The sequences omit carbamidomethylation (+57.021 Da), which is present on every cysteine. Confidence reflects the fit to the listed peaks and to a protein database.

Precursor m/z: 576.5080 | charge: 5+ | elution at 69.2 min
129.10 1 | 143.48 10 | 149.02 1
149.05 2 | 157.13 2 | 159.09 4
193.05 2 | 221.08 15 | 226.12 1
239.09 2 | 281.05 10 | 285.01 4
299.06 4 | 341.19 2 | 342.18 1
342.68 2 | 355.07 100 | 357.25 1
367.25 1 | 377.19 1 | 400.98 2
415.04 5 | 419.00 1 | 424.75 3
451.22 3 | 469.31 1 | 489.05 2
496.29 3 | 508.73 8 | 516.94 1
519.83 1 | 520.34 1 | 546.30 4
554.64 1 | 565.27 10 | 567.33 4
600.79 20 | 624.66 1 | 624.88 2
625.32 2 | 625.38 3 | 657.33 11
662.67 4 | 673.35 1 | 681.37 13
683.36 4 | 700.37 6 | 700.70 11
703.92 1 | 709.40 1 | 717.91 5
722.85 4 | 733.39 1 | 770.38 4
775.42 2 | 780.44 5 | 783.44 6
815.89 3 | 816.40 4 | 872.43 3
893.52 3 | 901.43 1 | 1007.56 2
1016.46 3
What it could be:
  RPIEANVINKLWMIALDMSHGINSR: 0.99
Monoisotopic mass: 2877.5106 Da; Precursor error: -2.4 ppm; Share of listed intensity explained: 47%; Bonds covered: 18 of 24; Protein: Condensin complex subunit 1 (dpy-28, Q9U2M1); Order not shown by the fragments: R1-I3, G21-R25
Fragment ions: 600.79 -> y11(2+), 681.37 -> b6, 657.33 -> y12(2+), 700.70 -> y18(3+) M+1, 565.27 -> y10(2+), 508.73 -> y9(2+), 700.37 -> y18(3+), 783.44 -> b13(2+), 717.91 -> b12(2+), 780.44 -> b7, 159.09 -> immonium W, 546.30 -> y5, 662.67 -> y17(3+), 567.33 -> b5, 722.85 -> y13(2+), 770.38 -> y7, 683.36 -> y6, 816.40 -> y14(2+) M+1, 872.43 -> y15(2+), 496.29 -> b4, 625.38 -> b11(2+) M+1, 1016.46 -> y9, 815.89 -> y14(2+), 893.52 -> b8, 451.22 -> y8(2+), 341.19 -> b6(2+), 1007.56 -> b9, 624.88 -> b11(2+), 709.40 -> b12-NH3(2+), 733.39 -> y19(3+), 624.66 -> y16(3+), 377.19 -> y10(3+), 469.31 -> internal INKL, 901.43 -> y8, 367.25 -> b3, 342.18 -> y6(2+)

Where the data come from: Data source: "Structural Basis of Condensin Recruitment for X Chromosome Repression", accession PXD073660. Derived from Caenorhabditis elegans. The sample: treatment: BS3 cross-linking; dose: 0.5 mM BS3; extract: in-gel trypsin digest of cross-linked bands. Cleaved with trypsin. For these measurements the instrument was Orbitrap Ascend.